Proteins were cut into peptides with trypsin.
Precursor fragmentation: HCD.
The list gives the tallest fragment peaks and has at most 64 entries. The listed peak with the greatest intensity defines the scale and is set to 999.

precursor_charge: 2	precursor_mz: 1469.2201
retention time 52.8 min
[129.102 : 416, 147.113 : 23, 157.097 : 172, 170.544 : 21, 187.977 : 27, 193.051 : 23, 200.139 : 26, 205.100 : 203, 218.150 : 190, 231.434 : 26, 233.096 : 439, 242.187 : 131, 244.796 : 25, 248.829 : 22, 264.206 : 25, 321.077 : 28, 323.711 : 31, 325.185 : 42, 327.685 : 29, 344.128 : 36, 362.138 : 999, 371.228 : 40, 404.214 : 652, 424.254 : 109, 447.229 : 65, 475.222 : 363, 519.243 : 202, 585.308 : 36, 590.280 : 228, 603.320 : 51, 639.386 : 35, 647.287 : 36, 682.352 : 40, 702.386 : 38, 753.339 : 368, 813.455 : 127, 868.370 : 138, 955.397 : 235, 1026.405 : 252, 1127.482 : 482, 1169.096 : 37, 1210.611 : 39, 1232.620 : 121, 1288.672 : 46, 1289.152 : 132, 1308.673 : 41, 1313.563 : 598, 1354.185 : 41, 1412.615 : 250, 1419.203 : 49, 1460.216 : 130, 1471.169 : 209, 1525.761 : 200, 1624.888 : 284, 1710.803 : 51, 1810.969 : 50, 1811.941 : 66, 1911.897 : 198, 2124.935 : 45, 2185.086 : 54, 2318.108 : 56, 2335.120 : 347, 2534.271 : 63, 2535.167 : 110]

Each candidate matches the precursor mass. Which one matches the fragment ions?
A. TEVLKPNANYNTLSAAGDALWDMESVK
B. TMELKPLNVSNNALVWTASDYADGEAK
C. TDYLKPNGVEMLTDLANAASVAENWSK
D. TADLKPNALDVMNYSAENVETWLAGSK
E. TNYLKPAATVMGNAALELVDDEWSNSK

B; TMELKPLNVSNNALVWTASDYADGEAK. The number of matched b and y ions is 2 for A, 24 for B, 1 for C, 1 for D and 2 for E.

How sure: confident
Ion assignments:
147.113,y1
218.150,y2
404.214,y4
519.243,y5
590.280,y6
753.339,y7
868.370,y8
955.397,y9
1127.482,y11
1313.563,y12
1412.615,y13
1710.803,y16
1911.897,y18
2335.120,y22
1288.672,y24 2+
233.096,b2
362.138,b3
475.222,b4
603.320,b5
813.455,b7
1624.888,b15
1810.969,b16
2185.086,b20
2534.271,b23
129.102,y1-H2O
200.139,y2-H2O
2318.108,y22-NH3
344.128,b3-H2O
585.308,b5-H2O
682.352,b6-H2O
1210.611,b11-NH3
205.100,a2
447.229,a4
1460.216,parent-H2O 2+
242.187,int. LK
325.185,int. PLN
371.228,int. ELK
424.254,int. PLNV